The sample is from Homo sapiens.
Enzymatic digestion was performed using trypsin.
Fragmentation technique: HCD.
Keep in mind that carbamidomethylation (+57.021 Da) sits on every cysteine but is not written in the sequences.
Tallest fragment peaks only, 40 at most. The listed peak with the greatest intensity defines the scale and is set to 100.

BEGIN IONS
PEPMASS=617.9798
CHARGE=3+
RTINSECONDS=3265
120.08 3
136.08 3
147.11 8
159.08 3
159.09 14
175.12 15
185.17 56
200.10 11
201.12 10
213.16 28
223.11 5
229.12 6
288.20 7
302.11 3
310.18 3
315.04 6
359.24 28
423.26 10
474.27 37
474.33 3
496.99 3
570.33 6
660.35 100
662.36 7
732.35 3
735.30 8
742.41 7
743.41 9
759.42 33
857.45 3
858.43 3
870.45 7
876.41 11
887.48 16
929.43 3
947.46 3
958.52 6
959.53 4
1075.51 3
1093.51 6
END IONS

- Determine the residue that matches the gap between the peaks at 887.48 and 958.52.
  The spacing comes out at 71.04. That corresponds to alanine (A), residue mass 71.04.

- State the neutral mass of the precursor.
  (m/z − 1.00728) × 3 = 1850.918 Da.

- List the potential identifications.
  LVSASYDGTAQVWDALR 99%

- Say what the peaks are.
  Imm-Y	136.08
int SA	159.08
Imm-W	159.09
y1	175.12
a2	185.17
int AQ	200.10
b2	213.16
y2	288.20
int WD	302.11
y3	359.24
y4	474.27
y5	660.35
y13-H2O^2	732.35
y6	759.42
y7-NH3	870.45
b9-H2O	876.41
y7	887.48
b10-H2O	947.46
y8	958.52
b11-H2O	1075.51
b11	1093.51

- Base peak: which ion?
  The annotation at m/z 660.35 is y5, which stands for the last 5 residues (WDALR), charge 1+.

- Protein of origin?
  Gem-associated protein 5 (GEMIN5, Q8TEQ6), residues 655 to 671.